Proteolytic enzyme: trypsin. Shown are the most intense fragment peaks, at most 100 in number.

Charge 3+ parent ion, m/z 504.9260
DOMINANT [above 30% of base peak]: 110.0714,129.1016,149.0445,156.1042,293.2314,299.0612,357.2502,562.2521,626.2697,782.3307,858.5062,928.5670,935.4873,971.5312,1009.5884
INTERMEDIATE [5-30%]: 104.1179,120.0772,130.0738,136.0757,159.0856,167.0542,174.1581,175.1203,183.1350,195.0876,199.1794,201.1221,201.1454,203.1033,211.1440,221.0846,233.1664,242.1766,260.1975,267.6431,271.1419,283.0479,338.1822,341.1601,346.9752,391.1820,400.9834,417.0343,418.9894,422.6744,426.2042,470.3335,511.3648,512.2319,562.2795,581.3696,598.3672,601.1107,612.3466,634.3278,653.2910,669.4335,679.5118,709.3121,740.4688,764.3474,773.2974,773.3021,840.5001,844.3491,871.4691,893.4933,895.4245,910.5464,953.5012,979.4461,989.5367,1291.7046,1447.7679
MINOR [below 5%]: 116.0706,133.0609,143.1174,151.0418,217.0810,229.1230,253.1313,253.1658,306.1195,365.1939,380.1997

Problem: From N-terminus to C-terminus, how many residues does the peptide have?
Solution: It has 15 residues.

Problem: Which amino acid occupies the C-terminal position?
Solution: Lysine [K].

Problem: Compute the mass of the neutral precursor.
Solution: With 1.00728 as the proton mass, (m/z − 1.00728) × 3 = 1511.756 Da.

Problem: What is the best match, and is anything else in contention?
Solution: GVHAM[+15.9949]GGM[+15.9949]AAQIPIK (near certain)

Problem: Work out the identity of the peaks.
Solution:
| m/z | ion |
|---|---|
| 260.1975 | y2 +IK |
| 357.2502 | y3 +P |
| 470.3335 | y4 +I |
| 669.4335 | y6 +AQ |
| 740.4688 | y7 +A |
| 365.1939 | b4 |
| 512.2319 | b5 +M[+15.9949] |
| 626.2697 | b7 +GG |
| 773.3021 | b8 +M[+15.9949] |
| 844.3491 | b9 +A |
| 422.6744 | b9++ |
| 581.3696 | y5-NH3 |
| 709.3121 | b8-CH4SO |
| 979.4461 | b11-CH4SO |
| 129.1016 | a2 |
| 271.1419 | internal AAQ |
| 110.0714 | Imm-H |

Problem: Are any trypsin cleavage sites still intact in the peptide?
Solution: The peptide contains none.

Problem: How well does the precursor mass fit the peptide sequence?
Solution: That is an error of -1.8 ppm, since the calculated m/z is 504.9269.